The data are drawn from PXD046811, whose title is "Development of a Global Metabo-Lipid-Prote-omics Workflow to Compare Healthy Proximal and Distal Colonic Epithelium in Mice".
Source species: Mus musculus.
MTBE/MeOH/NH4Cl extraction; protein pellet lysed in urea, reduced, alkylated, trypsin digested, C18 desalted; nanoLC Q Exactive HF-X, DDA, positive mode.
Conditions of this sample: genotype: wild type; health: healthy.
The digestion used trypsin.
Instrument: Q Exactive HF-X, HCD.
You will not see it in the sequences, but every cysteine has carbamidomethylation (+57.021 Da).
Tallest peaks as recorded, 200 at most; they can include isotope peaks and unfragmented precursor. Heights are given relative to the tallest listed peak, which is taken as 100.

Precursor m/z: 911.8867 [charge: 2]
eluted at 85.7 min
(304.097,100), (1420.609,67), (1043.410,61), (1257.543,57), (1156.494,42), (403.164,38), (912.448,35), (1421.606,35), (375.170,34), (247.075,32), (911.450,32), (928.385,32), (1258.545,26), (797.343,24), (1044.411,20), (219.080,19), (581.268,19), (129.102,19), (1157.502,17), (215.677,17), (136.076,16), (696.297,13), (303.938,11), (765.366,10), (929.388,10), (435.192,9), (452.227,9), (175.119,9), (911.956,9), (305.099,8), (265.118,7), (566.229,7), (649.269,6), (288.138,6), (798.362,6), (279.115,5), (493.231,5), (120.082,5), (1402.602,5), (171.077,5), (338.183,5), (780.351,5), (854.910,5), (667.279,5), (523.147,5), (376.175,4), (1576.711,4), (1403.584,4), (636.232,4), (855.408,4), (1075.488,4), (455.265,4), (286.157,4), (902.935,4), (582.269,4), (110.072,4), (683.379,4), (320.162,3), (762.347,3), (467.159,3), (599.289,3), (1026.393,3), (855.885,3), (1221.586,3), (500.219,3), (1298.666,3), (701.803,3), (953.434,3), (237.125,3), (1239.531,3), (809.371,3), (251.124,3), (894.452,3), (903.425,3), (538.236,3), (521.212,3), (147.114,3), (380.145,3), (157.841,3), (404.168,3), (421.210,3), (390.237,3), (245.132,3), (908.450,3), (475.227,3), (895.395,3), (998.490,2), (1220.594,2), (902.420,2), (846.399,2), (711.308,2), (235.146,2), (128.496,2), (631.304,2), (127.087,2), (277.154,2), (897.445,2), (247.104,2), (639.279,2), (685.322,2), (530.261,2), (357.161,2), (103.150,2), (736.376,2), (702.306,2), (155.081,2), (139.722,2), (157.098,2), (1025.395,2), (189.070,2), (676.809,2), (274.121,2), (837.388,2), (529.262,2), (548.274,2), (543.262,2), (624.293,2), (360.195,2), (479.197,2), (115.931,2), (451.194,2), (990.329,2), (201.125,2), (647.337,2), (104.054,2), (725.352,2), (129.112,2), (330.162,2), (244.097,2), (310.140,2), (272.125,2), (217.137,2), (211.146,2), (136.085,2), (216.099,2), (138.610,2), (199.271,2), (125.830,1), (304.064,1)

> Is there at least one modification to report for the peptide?
The answer is no.

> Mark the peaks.
- 175.12: y1 +R
- 338.18: y2 +Y
- 452.23: y3 +N
- 581.27: y4 +E
- 696.30: y5 +D
- 797.34: y6 +T
- 928.39: y7 +M
- 1043.41: y8 +D
- 1156.49: y9 +L
- 1257.54: y10 +T
- 1420.61: y11 +Y
- 1576.71: y13 +GV
- 247.08: b2 +DM
- 304.10: b3 +G
- 403.16: b4 +V
- 566.23: b5 +Y
- 667.28: b6 +T
- 895.40: b8 +LD
- 1025.40: y8-H2O
- 1026.39: y8-NH3
- 1239.53: y10-H2O
- 1402.60: y11-H2O
- 1403.58: y11-NH3
- 701.80: y11-H2O++
- 649.27: b6-H2O
- 762.35: b7-H2O
- 219.08: a2
- 375.17: a4
- 538.24: a5
- 639.28: a6
- 129.10: internal GV-CO
- 157.10: internal GV
- 189.07: internal MG
- 237.13: internal YT-CO
- 265.12: internal YT
- 288.14: internal MGV
- 320.16: internal GVY
- 421.21: internal GVYT
- 493.23: internal YTLD
- 104.05: immonium M
- 136.08: immonium Y
- 305.10: b3 iso1
- 376.18: a4 iso1
- 404.17: b4 iso1
- 582.27: y4 iso1
- 702.31: y11-H2O++ iso1
- 929.39: y7 iso1
- 1044.41: y8 iso1
- 1157.50: y9 iso1
- 1258.55: y10 iso1
- 1421.61: y11 iso1

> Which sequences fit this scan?
1. DMGVYTLDMTDENYR: 99%

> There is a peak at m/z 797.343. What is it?
The peak at m/z 797.343 is assigned to y6, which represents the last 6 residues (TDENYR), charge 1+.

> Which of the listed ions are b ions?
b2, b3, b4, b5, b6 and b8.

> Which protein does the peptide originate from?
Cell adhesion molecule CEACAM1 (Ceacam1, P31809), residues 116 to 130.

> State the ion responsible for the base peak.
The peak at m/z 304.097 belongs to b3, i.e. the first 3 residues (DMG), charge 1+.